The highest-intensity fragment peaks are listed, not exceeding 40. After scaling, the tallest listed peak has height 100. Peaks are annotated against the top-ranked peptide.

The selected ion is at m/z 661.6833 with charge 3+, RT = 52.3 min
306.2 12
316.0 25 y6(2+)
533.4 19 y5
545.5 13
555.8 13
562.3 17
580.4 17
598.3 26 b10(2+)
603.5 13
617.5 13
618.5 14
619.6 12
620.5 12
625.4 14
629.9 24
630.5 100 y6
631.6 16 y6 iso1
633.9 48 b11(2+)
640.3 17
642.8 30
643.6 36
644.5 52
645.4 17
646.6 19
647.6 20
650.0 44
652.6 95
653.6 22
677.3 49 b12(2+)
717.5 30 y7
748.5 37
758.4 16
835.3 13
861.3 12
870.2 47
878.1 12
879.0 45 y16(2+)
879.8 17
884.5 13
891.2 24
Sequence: IIFEVHNIDNASPATVSR
Confidence: fairly confident, 90%
Chemical formula: C87H139N25O28
Theoretical neutral mass: 1982.0221 Da
Error: +3.0 ppm
Residues the ladder does not order: F3-N10, A14-R18

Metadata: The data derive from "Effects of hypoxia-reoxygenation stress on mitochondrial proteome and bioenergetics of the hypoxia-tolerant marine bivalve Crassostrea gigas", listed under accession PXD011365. The analysed material came from Magallana gigas. Proteolysis: trypsin. Peptide fragmentation: CID. MS2 resolution: low (0.5 m/z tolerance).